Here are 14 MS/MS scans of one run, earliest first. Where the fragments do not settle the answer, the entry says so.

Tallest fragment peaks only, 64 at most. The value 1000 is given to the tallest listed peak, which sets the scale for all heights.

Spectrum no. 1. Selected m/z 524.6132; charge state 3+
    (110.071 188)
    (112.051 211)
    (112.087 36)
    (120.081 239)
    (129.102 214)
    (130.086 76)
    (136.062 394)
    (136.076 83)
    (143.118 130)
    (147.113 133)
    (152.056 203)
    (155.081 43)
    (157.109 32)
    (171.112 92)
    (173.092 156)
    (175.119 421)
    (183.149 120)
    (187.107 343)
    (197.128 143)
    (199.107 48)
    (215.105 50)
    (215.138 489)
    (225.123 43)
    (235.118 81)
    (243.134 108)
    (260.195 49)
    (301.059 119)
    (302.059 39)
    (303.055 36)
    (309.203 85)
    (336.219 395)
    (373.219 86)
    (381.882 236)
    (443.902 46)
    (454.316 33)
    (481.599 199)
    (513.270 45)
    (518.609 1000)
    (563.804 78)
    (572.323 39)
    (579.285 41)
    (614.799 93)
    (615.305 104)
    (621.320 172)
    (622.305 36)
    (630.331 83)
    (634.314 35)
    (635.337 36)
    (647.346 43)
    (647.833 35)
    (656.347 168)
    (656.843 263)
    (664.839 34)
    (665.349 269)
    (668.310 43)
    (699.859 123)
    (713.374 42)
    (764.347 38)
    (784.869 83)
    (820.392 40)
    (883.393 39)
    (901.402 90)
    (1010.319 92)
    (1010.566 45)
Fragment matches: 175.119 y1, 336.219 y6²⁺, 572.323 y10²⁺, 665.349 y12²⁺, 443.902 y12³⁺, 481.599 y13³⁺, 243.134 b2, 901.402 b8, 157.109 y1-H2O, 563.804 y10-NH3²⁺, 656.347 y12-H2O²⁺, 656.843 y12-NH3²⁺, 713.374 y13-NH3²⁺, 225.123 b2-H2O, 883.393 b8-H2O, 215.138 a2, 518.609 parent-H2O³⁺, 112.087 immonium R-NH3
Candidates, best first: {"ELADNSRDGALVRR": 0.90}
PTMs: none | Backbone bonds with an ion: 5 of 13 | Protein: PAS-containing EAL phosphodiesterase (CCNA_01140, A0A0H3C782)

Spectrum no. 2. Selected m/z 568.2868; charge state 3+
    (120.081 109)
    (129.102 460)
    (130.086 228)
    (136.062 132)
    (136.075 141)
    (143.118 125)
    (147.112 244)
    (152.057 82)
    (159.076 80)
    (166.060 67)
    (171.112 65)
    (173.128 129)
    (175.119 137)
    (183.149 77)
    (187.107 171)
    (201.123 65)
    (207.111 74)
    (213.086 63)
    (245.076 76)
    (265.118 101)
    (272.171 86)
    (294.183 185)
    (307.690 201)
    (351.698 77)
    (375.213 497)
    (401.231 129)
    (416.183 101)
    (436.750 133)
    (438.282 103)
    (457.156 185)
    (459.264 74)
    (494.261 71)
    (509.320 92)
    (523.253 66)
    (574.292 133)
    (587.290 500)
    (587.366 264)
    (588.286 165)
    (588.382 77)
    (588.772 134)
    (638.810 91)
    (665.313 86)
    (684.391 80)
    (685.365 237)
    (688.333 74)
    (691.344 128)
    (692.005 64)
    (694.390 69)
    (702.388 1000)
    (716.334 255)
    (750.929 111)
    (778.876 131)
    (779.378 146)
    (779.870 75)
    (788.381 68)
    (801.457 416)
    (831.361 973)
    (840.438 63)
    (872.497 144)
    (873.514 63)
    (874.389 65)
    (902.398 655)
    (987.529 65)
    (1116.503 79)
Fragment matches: 147.112 y1, 587.366 y5, 294.183 y5²⁺, 702.388 y6, 351.698 y6²⁺, 801.457 y7, 401.231 y7²⁺, 872.497 y8, 436.750 y8²⁺, 987.529 y9, 494.261 y9²⁺, 375.213 b3, 587.290 b5, 716.334 b6, 831.361 b7, 416.183 b7²⁺, 902.398 b8, 1116.503 b10, 665.313 b12²⁺, 778.876 b14²⁺, 129.102 y1-H2O, 130.086 y1-NH3, 685.365 y6-NH3, 691.344 y13-H2O²⁺, 143.118 int. AV-CO, 171.112 int. AV, 213.086 int. PD, 245.076 int. DE, 457.156 int. PDED, 120.081 immonium F, 779.378 b14²⁺ iso1
Candidates, best first: {"RFAPDEDAVDGRLNK": 0.99}
PTMs: none | Backbone bonds with an ion: 9 of 14 | Protein: Uncharacterized protein (CCNA_01520, A0A0H3C9L7)

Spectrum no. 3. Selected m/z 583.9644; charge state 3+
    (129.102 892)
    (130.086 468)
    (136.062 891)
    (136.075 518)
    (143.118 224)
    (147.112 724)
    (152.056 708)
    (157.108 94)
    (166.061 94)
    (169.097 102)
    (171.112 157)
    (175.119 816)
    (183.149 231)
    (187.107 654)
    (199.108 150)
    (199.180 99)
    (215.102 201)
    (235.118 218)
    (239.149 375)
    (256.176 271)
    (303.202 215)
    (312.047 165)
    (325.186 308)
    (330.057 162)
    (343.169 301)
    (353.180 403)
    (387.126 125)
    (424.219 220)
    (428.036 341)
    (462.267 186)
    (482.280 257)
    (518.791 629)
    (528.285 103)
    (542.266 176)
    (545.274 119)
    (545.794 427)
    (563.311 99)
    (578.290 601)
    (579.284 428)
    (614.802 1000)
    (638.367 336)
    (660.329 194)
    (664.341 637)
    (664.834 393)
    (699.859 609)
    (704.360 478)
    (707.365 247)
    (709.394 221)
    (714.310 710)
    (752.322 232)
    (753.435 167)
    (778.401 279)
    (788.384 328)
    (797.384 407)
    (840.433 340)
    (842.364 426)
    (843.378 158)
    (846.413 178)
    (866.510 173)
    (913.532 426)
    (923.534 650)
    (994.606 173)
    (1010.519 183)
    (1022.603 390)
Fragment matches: 175.119 y1, 518.791 y8²⁺, 704.360 y12²⁺, 797.384 y14²⁺, 343.169 b3, 542.266 b5, 714.310 b7, 842.364 b8, 788.384 b14²⁺, 157.108 y1-H2O, 707.365 y5-NH3, 778.401 y6-NH3, 660.329 y11-NH3²⁺, 578.290 parent-NH3³⁺, 136.075 immonium Y
Candidates, best first: {"RADAQGDQLAYMVRR": 0.90}
PTMs: none | Backbone bonds with an ion: 6 of 14 | Protein: Cytochrome P450 family protein (CCNA_03092, A0A0H3CCC4)

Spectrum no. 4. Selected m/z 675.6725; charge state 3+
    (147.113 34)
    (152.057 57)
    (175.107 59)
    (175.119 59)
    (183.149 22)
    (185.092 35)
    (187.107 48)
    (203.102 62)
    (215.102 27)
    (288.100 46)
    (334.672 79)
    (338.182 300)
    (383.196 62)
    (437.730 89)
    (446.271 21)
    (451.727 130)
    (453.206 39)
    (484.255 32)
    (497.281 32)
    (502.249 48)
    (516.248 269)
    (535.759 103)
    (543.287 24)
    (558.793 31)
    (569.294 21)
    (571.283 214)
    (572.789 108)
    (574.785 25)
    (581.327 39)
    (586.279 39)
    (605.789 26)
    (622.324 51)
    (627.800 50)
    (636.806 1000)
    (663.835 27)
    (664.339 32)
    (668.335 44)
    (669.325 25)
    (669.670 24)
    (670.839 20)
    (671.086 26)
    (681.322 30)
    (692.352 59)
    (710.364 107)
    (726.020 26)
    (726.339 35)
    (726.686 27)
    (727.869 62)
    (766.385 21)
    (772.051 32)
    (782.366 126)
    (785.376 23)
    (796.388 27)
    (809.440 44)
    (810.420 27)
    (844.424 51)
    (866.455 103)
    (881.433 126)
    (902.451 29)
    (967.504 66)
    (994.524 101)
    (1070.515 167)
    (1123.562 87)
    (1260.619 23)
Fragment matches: 175.119 y1, 338.182 y2, 453.206 y3, 681.322 y5, 782.366 y6, 881.433 y7, 994.524 y8, 1123.562 y9, 1260.619 y10, 727.869 y12²⁺, 571.283 b5, 668.335 b6, 334.672 b6²⁺, 383.196 b7²⁺, 902.451 b8, 451.727 b8²⁺, 516.248 b9²⁺, 572.789 b10²⁺, 622.324 b11²⁺, 844.424 b15²⁺, 663.835 b12-H2O²⁺, 664.339 b12-NH3²⁺, 543.287 a5, 669.670 parent-H2O³⁺
Candidates, best first: {"SRTPEPPHEIVTLDDYR": 0.99}
PTMs: none | Backbone bonds with an ion: 11 of 16 | Protein: Alkaline phosphatase (CCNA_00487, A0A0H3C5Z5)

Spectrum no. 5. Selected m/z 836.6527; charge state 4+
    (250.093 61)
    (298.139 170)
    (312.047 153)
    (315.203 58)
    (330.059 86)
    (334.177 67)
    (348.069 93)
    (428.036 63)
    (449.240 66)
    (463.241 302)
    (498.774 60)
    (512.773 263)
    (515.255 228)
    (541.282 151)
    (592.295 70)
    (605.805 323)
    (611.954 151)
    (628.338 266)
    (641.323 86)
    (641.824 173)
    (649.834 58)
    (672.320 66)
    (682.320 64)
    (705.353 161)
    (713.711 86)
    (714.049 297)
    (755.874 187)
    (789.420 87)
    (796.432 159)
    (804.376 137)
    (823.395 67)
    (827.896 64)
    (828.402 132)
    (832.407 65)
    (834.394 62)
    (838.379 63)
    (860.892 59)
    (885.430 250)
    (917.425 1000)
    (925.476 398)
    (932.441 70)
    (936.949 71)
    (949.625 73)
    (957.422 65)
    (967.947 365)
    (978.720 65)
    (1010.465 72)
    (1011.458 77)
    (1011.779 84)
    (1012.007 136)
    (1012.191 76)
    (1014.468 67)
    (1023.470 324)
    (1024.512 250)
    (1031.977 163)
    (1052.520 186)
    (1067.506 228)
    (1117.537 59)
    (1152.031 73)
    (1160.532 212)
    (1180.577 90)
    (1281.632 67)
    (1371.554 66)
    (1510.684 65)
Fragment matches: 315.203 y3, 917.425 y16²⁺, 611.954 y16³⁺, 967.947 y17²⁺, 1031.977 y18²⁺, 1067.506 y19²⁺, 1160.532 y21²⁺, 515.255 b4, 628.338 b5, 796.432 b7, 925.476 b8, 463.241 b8²⁺, 512.773 b9²⁺, 541.282 b10²⁺, 605.805 b11²⁺, 1281.632 b12, 641.323 b12²⁺, 705.353 b13²⁺, 755.874 b14²⁺, 1010.465 b27³⁺, 932.441 y8-H2O, 885.430 y16-CH4SO²⁺, 1023.470 y18-NH3²⁺, 1152.031 y21-NH3²⁺, 832.407 parent-NH3⁴⁺, 298.139 int. PAE
Candidates, best first: {"RKDDLPAEVGEAQTPNLSDDEISNM(ox)MRPAK": 0.50, "RKDDLPAEVGEAQTPNLSDDEISNMM(ox)RPAK": 0.40}
The site of the modification is ambiguous.
Protein: Single domain receiver protein CleA (cleA, A0A0H3C5X2)

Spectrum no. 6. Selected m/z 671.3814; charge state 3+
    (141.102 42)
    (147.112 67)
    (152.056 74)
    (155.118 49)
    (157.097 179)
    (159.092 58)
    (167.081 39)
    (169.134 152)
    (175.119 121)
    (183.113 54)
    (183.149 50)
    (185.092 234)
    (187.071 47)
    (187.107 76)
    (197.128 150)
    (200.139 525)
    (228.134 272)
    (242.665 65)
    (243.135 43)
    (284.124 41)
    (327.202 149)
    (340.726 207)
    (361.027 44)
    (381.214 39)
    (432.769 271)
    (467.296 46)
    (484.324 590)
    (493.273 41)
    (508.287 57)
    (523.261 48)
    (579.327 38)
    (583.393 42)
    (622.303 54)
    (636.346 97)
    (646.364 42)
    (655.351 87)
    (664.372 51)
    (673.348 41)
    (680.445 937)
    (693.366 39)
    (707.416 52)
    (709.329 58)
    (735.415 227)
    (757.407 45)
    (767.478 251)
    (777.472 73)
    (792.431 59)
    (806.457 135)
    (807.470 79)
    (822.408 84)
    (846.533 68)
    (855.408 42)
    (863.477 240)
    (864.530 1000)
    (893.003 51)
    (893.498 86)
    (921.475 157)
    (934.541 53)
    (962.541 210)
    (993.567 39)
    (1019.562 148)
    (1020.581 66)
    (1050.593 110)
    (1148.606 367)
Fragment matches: 175.119 y1, 484.324 y4, 242.665 y4²⁺, 583.393 y5, 680.445 y6, 340.726 y6²⁺, 767.478 y7, 864.530 y8, 432.769 y8²⁺, 993.567 y9, 1050.593 y10, 893.003 y18²⁺, 228.134 b2, 327.202 b3, 664.372 b6, 735.415 b7, 806.457 b8, 863.477 b9, 962.541 b10, 1019.562 b11, 1148.606 b12, 467.296 y4-NH3, 646.364 b6-H2O, 200.139 a2, 707.416 a7, 934.541 a10, 157.097 int. GV, 167.081 int. PS-H2O, 169.134 int. PV-CO, 185.092 int. PS, 187.071 int. GE, 197.128 int. PV, 284.124 int. GEP, 381.214 int. PSPV, 893.498 y18²⁺ iso1
Candidates, best first: {"NIVLSHAAGVGEPSPVPVIR": 0.99}
PTMs: none | Backbone bonds with an ion: 14 of 19 | Protein: Histidine ammonia-lyase (hutH, B8H2S1)

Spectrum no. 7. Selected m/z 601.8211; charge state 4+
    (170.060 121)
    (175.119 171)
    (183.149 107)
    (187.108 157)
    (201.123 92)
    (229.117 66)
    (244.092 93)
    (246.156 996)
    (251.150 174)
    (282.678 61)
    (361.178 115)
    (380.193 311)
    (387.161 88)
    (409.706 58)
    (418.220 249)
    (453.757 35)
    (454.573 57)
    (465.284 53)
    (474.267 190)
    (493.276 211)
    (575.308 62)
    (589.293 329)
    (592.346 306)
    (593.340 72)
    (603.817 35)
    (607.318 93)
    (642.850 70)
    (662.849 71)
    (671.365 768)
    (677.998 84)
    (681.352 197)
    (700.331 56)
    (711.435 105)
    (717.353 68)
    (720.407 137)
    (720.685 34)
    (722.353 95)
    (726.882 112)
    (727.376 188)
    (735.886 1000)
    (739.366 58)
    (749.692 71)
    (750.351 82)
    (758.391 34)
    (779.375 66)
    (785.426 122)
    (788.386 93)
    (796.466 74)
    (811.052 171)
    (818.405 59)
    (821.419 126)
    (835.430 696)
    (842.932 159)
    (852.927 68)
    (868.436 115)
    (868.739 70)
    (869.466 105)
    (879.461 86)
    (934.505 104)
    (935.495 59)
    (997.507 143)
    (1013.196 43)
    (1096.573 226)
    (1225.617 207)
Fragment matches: 175.119 y1, 246.156 y2, 361.178 y3, 474.267 y4, 589.293 y5, 717.353 y6, 788.386 y7, 642.850 y11²⁺, 671.365 y12²⁺, 735.886 y13²⁺, 785.426 y14²⁺, 842.932 y15²⁺, 380.193 b3, 493.276 b4, 592.346 b5, 720.407 b6, 835.430 b7, 418.220 b7²⁺, 934.505 b8, 700.331 y6-NH3, 997.507 y9-H2O, 662.849 y12-NH3²⁺, 726.882 y13-H2O²⁺, 727.376 y13-NH3²⁺, 818.405 b7-NH3, 409.706 b7-NH3²⁺, 465.284 a4, 201.123 int. VE-CO, 229.117 int. VE, 244.092 int. QD, 251.150 int. HL
Candidates, best first: {"IEHLVQDVEGLRVQAQDIDAR": 0.99}
PTMs: none | Backbone bonds with an ion: 15 of 20 | Protein: Intermediate filament-like cell shape determinant creS (creS, A0A0H3CD98)

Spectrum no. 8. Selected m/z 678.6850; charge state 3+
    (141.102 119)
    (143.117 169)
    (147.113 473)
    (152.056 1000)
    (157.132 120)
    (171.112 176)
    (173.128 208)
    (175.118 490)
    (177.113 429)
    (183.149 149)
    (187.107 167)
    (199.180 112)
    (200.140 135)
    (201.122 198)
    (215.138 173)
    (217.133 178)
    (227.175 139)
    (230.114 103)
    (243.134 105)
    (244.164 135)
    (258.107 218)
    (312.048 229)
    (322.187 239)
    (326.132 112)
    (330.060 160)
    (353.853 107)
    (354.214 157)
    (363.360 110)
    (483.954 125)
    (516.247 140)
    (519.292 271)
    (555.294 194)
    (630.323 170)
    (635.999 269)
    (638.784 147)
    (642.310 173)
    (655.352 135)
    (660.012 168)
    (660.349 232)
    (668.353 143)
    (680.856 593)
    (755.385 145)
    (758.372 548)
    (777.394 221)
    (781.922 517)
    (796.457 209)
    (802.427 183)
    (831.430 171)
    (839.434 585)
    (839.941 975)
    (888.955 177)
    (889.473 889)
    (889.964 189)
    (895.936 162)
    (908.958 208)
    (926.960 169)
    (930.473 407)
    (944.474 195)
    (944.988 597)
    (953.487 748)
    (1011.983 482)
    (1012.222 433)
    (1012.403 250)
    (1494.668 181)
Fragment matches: 147.113 y1, 519.292 y5, 668.353 y11²⁺, 781.922 y13²⁺, 839.434 y14²⁺, 888.955 y15²⁺, 953.487 y16²⁺, 635.999 y16³⁺, 258.107 b3, 758.372 b13²⁺, 908.958 b16²⁺, 944.474 b17²⁺, 200.140 y2-H2O, 201.122 y2-NH3, 354.214 y4-H2O, 944.988 y16-NH3²⁺, 230.114 a3, 839.941 y14²⁺ iso1
Candidates, best first: {"GAEVDNILRFERDFPGAK": 0.90}
PTMs: none | Backbone bonds with an ion: 8 of 17 | Protein: DNA 3'-5' helicase (uvrD, A0A0H3C7U0)

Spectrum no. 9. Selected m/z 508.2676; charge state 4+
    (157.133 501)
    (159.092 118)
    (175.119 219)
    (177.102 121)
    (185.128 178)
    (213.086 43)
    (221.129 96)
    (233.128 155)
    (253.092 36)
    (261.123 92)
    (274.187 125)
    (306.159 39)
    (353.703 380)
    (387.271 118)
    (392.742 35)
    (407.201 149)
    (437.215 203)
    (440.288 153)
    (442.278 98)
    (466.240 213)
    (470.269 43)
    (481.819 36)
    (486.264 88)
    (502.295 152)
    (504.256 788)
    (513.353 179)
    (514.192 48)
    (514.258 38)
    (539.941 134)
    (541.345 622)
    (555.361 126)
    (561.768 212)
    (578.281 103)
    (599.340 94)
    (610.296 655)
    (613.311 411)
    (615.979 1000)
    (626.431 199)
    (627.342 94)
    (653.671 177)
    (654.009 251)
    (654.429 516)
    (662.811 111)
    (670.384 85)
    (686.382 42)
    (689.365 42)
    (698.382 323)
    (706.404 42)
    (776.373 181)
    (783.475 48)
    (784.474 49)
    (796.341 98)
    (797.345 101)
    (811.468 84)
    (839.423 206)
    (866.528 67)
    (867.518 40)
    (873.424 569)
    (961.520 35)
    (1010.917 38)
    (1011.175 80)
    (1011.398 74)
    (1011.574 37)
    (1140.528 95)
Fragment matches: 175.119 y1, 274.187 y2, 706.404 y5, 353.703 y5²⁺, 504.256 y7²⁺, 561.768 y8²⁺, 610.296 y9²⁺, 407.201 y9³⁺, 539.941 y12³⁺, 578.281 y13³⁺, 615.979 y14³⁺, 653.671 y15³⁺, 185.128 b2, 698.382 b6, 811.468 b7, 689.365 y5-NH3, 157.133 a2, 670.384 a6, 783.475 a7, 213.086 int. PD, 514.192 int. PDWD, 514.258 int. LDRE, 159.092 immonium W, 654.009 y15³⁺ iso1
Candidates, best first: {"ALLDREIPDWDFERVR": 0.99}
PTMs: none | Backbone bonds with an ion: 11 of 15 | Protein: Alpha-1,2-mannosidase (CCNA_00610, A0A0H3C5V0)

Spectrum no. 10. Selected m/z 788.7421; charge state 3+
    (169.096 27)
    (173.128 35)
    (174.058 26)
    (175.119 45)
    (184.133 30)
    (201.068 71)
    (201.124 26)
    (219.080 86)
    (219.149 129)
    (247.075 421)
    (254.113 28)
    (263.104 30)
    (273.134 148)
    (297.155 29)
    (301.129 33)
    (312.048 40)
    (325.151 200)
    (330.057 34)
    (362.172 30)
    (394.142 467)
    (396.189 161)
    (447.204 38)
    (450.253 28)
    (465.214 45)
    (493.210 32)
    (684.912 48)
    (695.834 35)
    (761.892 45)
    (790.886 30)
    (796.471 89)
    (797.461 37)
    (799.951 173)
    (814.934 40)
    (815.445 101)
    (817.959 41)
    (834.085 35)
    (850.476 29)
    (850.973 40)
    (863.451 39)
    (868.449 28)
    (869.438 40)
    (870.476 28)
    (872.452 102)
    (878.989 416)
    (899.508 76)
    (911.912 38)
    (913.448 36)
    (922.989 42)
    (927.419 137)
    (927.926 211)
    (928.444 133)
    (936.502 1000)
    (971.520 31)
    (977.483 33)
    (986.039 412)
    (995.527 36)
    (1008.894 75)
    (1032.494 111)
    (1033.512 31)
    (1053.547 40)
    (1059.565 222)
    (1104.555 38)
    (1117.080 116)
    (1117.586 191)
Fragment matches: 899.508 y7, 450.253 y7²⁺, 684.912 y11²⁺, 799.951 y13²⁺, 850.476 y14²⁺, 878.989 y15²⁺, 936.502 y16²⁺, 986.039 y17²⁺, 1059.565 y18²⁺, 1117.080 y19²⁺, 247.075 b2, 394.142 b3, 493.210 b4, 870.476 y15-NH3²⁺, 219.080 a2, 465.214 a4, 169.096 int. PA, 173.128 int. TV-CO, 201.124 int. TV, 263.104 int. DF, 362.172 int. DFV, 850.973 y14²⁺ iso1, 1117.586 y19²⁺ iso1
Candidates, best first: {"MDFVDGTTETVRIPAEIWRK": 0.90}
PTMs: none | Backbone bonds with an ion: 9 of 19 | Protein: Membrane alanine aminopeptidase (CCNA_01202, A0A0H3C5Y0)

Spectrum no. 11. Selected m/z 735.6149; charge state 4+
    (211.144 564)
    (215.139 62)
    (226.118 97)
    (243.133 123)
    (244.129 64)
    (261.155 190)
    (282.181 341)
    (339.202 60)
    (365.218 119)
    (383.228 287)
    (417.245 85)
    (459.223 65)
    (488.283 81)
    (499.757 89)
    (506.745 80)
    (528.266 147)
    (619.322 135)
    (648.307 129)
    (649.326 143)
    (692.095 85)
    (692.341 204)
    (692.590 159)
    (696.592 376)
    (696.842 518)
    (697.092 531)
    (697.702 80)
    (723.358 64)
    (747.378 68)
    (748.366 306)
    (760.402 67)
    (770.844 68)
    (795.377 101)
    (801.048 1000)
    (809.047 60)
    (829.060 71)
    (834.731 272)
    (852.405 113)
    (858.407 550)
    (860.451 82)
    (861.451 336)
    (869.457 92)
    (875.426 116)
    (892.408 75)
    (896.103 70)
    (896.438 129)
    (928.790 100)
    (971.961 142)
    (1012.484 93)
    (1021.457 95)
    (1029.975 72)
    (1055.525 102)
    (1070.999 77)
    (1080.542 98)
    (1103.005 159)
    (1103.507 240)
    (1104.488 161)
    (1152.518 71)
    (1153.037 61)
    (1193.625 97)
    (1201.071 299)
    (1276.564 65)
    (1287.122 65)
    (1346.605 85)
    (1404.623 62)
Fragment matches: 261.155 y2, 417.245 y4, 488.283 y5, 619.322 y6, 748.366 y7, 861.451 y8, 499.757 y9²⁺, 1055.525 y10, 528.266 y10²⁺, 649.326 y12²⁺, 971.961 y18²⁺, 648.307 y18³⁺, 1103.005 y20²⁺, 1201.071 y22²⁺, 801.048 y22³⁺, 834.731 y23³⁺, 1287.122 y24²⁺, 858.407 y24³⁺, 896.103 y25³⁺, 696.592 y26⁴⁺, 244.129 y2-NH3, 211.144 int. PI, 215.139 int. IE-CO, 243.133 int. IE, 282.181 int. PIA, 383.228 int. PIAT, 459.223 int. PVFD, 696.842 y26⁴⁺ iso1, 697.092 y26⁴⁺ iso2, 896.438 y25³⁺ iso1, 1103.507 y20²⁺ iso1
Candidates, best first: {"GVPIATPVFDGARMDDIEGHLEMAGVNK": 0.99}
PTMs: none | Backbone bonds with an ion: 16 of 27 | Protein: DNA-directed RNA polymerase subunit beta (rpoB, B8GZW7)

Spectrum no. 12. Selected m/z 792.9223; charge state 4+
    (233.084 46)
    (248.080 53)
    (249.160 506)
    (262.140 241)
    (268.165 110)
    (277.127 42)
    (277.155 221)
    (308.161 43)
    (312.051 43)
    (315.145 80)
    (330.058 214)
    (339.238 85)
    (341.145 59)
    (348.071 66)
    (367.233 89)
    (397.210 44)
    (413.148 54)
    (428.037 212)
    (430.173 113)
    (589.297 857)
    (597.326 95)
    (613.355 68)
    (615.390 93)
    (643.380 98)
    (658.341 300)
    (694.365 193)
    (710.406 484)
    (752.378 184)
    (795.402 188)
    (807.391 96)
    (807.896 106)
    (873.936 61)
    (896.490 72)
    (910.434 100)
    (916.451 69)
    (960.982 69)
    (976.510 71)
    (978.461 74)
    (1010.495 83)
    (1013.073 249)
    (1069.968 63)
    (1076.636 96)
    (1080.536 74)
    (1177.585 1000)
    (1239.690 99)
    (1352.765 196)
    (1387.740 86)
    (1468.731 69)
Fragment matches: 262.140 y2, 658.341 y6, 795.402 y7, 910.434 y8, 1080.536 y10, 1177.585 y11, 589.297 y11²⁺, 1387.740 y13, 694.365 y13²⁺, 277.155 b2, 643.380 b6, 1239.690 b11, 807.391 y15-NH3²⁺, 249.160 a2, 615.390 a6, 268.165 int. LGP, 315.145 int. WQ, 341.145 int. QDP, 367.233 int. GPLV, 397.210 int. PLAD, 430.173 int. WQD, 597.326 int. PKEEL, 710.406 int. PKEELI, 807.896 y15-NH3²⁺ iso1
Candidates, best first: {"YLGPLVPKEELIWQDPIPAVDHPLADDK": 0.90}
PTMs: none | Backbone bonds with an ion: 10 of 27 | Protein: Catalase-peroxidase (katG, O31066)

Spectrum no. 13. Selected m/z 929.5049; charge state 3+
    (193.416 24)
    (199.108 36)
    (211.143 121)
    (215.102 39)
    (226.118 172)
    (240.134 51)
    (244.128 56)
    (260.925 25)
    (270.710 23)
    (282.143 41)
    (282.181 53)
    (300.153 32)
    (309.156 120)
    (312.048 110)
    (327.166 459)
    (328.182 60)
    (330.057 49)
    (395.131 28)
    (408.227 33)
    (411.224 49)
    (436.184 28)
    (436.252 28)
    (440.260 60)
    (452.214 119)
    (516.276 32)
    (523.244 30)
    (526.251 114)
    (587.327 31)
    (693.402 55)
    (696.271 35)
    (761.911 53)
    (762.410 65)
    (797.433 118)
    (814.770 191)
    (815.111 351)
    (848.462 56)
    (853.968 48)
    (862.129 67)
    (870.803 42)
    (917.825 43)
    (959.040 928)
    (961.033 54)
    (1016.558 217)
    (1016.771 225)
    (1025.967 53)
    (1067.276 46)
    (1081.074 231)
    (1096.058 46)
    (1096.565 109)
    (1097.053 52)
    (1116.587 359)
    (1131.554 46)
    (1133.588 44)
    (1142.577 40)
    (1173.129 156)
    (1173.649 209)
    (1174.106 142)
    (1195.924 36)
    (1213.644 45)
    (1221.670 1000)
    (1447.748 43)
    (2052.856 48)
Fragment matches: 761.911 y14²⁺, 797.433 y15²⁺, 853.968 y16²⁺, 959.040 y18²⁺, 1016.558 y19²⁺, 1081.074 y20²⁺, 1116.587 y21²⁺, 1173.129 y22²⁺, 1221.670 y23²⁺, 848.462 y24³⁺, 244.128 b3, 226.118 b3-H2O, 327.166 b4-H2O, 199.108 int. TP, 211.143 int. PL, 282.143 int. TTP-H2O, 282.181 int. PLA, 300.153 int. TTP, 411.224 int. PLAE, 526.251 int. PLAED, 762.410 y14²⁺ iso1
Candidates, best first: {"AATTPLAEDPLLAPLRNLPAGMPEATR": 0.90}
PTMs: none | Backbone bonds with an ion: 10 of 26 | Protein: Conserved hypothetical cytosolic protein (CCNA_01109, A0A0H3C8N6)

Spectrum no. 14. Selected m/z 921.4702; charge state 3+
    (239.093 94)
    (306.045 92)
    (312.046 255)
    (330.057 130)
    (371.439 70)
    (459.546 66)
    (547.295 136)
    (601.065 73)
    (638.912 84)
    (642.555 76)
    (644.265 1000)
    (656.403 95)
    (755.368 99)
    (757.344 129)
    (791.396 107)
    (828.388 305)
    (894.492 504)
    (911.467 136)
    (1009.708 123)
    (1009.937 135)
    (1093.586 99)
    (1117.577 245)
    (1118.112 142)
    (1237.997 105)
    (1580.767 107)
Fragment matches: 547.295 y5, 894.492 y8, 1093.586 y10, 755.368 y15²⁺, 1580.767 y16, 911.467 y19²⁺, 644.265 b6, 757.344 b7, 828.388 b8
Candidates, best first: {"(pyro)-QAFENAIALVAAAGGSTNAQPHIVAMAR": 0.90}
PTMs: cyclisation to pyroglutamate on the N-terminus | Backbone bonds with an ion: 9 of 27 | Protein: D-xylonate dehydratase (xylD, Q9A9Z2)

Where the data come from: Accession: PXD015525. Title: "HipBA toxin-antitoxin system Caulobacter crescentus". The sample was prepared from Caulobacter vibrioides NA1000. Cells lysed by pressure disruption, TCA/acetone protein precipitation, Lys-C/trypsin digestion, SCX fractionation, Fe-IMAC phosphopeptide enrichment; nano-LC C18 reversed phase, Q Exactive data-dependent MS/MS, positive mode. Recorded for this sample: strain: NA1000; material: cells; genotype: wild type; time: exponential phase; medium: PYE; extract: SCX fraction, IMAC phosphopeptide enrichment. Proteolysis: trypsin. Recorded with HCD fragmentation (instrument: Q Exactive).